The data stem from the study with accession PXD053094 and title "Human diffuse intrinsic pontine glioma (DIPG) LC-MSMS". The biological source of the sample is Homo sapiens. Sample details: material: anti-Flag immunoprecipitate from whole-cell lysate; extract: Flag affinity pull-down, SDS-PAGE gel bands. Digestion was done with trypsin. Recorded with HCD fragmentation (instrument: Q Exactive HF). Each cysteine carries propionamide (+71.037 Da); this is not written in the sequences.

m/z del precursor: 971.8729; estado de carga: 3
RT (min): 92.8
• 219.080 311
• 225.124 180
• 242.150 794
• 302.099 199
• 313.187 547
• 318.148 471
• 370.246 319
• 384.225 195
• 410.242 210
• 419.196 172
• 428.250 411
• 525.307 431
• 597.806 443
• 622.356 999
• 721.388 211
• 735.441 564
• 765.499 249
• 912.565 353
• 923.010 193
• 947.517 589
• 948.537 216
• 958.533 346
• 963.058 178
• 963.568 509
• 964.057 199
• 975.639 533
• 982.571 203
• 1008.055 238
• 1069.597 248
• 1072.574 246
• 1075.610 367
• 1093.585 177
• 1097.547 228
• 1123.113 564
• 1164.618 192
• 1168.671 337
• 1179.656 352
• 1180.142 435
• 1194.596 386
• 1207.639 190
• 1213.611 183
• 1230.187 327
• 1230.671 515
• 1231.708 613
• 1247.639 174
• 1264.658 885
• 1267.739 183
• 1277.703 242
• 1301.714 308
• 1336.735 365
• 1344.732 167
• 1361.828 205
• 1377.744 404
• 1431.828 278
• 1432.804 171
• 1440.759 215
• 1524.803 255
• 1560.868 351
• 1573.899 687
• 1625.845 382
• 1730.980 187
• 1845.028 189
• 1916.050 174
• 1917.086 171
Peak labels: 428.250 -> y4, 525.307 -> y5, 622.356 -> y6, 735.441 -> y7, 947.517 -> y9, 1075.610 -> y10, 1231.708 -> y12, 1431.828 -> y14, 1560.868 -> y15, 1730.980 -> y17, 1845.028 -> y18, 923.010 -> y18++, 1916.050 -> y19, 958.533 -> y19++, 1008.055 -> y20++, 1072.574 -> y21++, 1123.113 -> y22++, 1179.656 -> y23++, 1230.187 -> y24++, 1336.735 -> y27++, 242.150 -> b2, 313.187 -> b3, 384.225 -> b4, 1069.597 -> b11, 410.242 -> y4-H2O, 225.124 -> b2-NH3
Assignment: LQAAATLTEVANGIESLGVKPDLPPPPSK
Conf.: 99%
Other contenders: none
Modifications: none
Formula: C130H217N33O42
Explained intensity: 46%
Bonds covered: 20 of 28